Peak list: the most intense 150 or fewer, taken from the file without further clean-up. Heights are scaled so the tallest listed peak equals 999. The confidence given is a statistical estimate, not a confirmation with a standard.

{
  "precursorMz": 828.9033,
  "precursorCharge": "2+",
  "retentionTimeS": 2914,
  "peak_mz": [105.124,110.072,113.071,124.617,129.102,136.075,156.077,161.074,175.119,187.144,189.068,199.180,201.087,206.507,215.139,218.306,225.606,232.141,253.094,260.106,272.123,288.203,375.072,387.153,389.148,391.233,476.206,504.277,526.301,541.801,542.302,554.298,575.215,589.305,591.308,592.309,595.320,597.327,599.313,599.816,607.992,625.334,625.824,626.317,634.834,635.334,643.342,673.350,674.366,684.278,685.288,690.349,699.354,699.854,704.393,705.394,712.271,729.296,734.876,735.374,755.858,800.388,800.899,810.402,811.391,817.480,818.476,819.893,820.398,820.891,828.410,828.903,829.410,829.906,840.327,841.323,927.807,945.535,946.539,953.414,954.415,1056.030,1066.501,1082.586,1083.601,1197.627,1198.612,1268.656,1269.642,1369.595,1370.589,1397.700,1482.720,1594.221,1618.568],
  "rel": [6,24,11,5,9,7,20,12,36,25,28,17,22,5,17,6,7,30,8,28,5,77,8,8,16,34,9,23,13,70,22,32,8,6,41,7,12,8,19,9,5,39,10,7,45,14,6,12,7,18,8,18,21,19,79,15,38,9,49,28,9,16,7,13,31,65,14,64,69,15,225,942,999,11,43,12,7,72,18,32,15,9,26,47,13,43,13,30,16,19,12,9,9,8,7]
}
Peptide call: GMAEADHQILSSEIR 99%
Modifications: none
Calculated mass: 1655.7937 Da
Precursor error: -1.0 ppm
Explained intensity: 82%
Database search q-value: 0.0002
Explained peaks:
* 110.072 = imm(H)
* 161.074 = a2
* 175.119 = y1
* 189.068 = b2
* 201.087 = AE internal
* 253.094 = DH internal
* 260.106 = b3
* 272.123 = AEA internal
* 288.203 = y2
* 387.153 = AEAD internal
* 389.148 = b4
* 504.277 = y4
* 541.801 = y9++
* 542.302 = y9++ isotope
* 575.215 = b6
* 591.308 = y5
* 592.309 = y5 isotope
* 599.313 = y10++
* 599.816 = y10++ isotope
* 625.824 = y11-H2O++
* 626.317 = y11-NH3++
* 634.834 = y11++
* 635.334 = y11++ isotope
* 684.278 = a7
* 690.349 = y12-H2O++
* 699.354 = y12++
* 699.854 = y12++ isotope
* 704.393 = y6
* 705.394 = y6 isotope
* 712.271 = b7
* 734.876 = y13++
* 735.374 = y13++ isotope
* 800.388 = y14++
* 817.480 = y7
* 818.476 = y7 isotope
* 819.893 = parent-H2O++
* 820.398 = parent-H2O++ isotope
* 828.903 = parent++
* 829.410 = parent++ isotope
* 829.906 = parent++ 2nd isotope
* 840.327 = b8
* 841.323 = b8 isotope
* 945.535 = y8
* 946.539 = y8 isotope
* 953.414 = b9
* 954.415 = b9 isotope
* 1066.501 = b10
* 1082.586 = y9
* 1197.627 = y10
* 1268.656 = y11
* 1369.595 = b13
* 1370.589 = b13 isotope
* 1397.700 = y12

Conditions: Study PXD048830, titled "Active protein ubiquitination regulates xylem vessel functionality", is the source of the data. Sample: Arabidopsis thaliana. Arabidopsis seedlings carrying inducible VND7-VP16-GR, vector control, and seiv6 or seiv9 suppressor mutants were treated with dexamethasone or DMSO for 6 h. Ubiquitinated peptides were enriched and profiled to see how VND7 induction changes ubiquitination and how seiv mutations disturb it. Recorded for this sample: material: seedling; treatment: dexamethasone (DEX); dose: 10 uM; time: 6 h; medium: Murashige and Skoog medium; extract: ubiquitin remnant (K-ε-GG) peptide immunoprecipitation. Cleavage enzyme: trypsin. Acquisition: HCD on Q Exactive Plus.